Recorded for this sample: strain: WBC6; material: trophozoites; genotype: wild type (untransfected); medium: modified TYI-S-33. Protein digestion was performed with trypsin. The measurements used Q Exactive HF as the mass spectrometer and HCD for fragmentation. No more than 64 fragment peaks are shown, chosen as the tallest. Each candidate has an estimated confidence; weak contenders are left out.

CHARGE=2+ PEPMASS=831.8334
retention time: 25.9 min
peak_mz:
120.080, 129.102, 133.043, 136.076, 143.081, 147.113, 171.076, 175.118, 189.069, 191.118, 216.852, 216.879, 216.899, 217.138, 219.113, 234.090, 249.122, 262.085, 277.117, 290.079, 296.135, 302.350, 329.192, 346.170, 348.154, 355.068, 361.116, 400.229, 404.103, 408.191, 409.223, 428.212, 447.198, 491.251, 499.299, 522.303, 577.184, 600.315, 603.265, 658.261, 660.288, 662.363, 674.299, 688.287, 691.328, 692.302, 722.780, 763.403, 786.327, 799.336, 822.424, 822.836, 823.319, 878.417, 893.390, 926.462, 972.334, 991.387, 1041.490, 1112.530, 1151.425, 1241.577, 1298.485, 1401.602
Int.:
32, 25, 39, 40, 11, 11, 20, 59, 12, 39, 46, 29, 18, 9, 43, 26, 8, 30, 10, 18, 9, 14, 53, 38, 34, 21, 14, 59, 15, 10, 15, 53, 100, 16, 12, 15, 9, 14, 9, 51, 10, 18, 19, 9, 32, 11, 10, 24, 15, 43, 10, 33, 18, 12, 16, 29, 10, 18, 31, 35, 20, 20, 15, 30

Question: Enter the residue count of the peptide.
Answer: Length: 13 residues.

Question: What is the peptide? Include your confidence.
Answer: AFEFC[Carbamidomethyl]DSDAEC[Carbamidomethyl]RR [almost certain, 99%]

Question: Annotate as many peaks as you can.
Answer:
ion	m/z
F immonium	120.08
C(cam) immonium	133.04
y1	175.12
a2	191.12
b2	219.11
b3	348.15
int AEC[Carbamidomethyl]	361.12
y7^2	447.20
y3	491.25
y4-NH3	603.27
y10^2	658.26
y5-NH3	674.30
y5	691.33
y11^2	722.78
p-H2O^2	822.84
p-NH3^2	823.32
y7	893.39
b8	972.33
y8-NH3	991.39
y9-NH3	1151.43
y10-NH3	1298.49

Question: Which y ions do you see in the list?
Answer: y1, y3, y5, y7, y10 and y11.

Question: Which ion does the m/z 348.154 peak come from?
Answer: That peak, m/z 348.154, is b3: the first 3 residues (AFE), charge 1+.

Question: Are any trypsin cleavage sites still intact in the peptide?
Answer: 1 found, after R12.

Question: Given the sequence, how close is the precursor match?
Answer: Theoretical m/z = 831.8354, thus error = -2.4 ppm.